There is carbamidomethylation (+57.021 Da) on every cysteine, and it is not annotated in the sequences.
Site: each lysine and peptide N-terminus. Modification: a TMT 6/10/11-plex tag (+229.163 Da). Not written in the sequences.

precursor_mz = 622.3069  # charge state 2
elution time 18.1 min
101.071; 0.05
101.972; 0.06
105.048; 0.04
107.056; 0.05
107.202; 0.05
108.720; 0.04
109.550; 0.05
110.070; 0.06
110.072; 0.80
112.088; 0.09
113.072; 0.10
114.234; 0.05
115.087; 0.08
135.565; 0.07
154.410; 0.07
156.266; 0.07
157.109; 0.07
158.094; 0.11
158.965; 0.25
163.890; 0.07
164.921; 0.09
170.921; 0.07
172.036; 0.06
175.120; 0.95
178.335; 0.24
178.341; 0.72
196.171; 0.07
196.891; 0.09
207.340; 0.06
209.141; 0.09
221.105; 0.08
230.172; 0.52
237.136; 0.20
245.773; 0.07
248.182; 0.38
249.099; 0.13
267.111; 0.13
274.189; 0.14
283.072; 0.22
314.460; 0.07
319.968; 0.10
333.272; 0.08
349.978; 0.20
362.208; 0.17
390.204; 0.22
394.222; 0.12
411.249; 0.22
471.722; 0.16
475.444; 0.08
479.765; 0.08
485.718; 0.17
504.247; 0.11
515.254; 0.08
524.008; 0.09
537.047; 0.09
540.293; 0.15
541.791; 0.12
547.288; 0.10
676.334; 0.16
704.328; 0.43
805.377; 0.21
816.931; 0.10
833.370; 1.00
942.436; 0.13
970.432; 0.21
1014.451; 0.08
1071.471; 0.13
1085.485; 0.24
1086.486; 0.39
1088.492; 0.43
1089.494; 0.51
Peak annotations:
110.072,imm(H)
112.088,imm(R-NH3)
157.109,y1-H2O
158.094,y1-NH3
175.120,y1
230.172,tag ion
274.189,y2
362.208,a1
390.204,b1
394.222,y3-NH3
411.249,y3
485.718,b6 2+
504.247,b2
540.293,y4
547.288,a3
676.334,a4
704.328,b4
805.377,a5
833.370,b5
942.436,a6
970.432,b6
Putative IDs:
* CNAEEHVR, probability 99%
Calculated mass: 1242.5978 Da
Error: +1.2 ppm
Bonds covered: 6 of 7
Protein: Lysosome-associated membrane glycoprotein 1 (LAMP1, P11279)
Protein positions: 338-345
Species: Homo sapiens
Precursor neutral mass: 1242.599 Da
Residues whose order the peaks leave open: A3-E4

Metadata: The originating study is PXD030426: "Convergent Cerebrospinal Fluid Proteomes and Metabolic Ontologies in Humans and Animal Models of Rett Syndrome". Species in the dataset: Homo sapiens and Rattus norvegicus. The digestion used trypsin. Fragmentation by HCD; spectra measured on Orbitrap Fusion Lumos.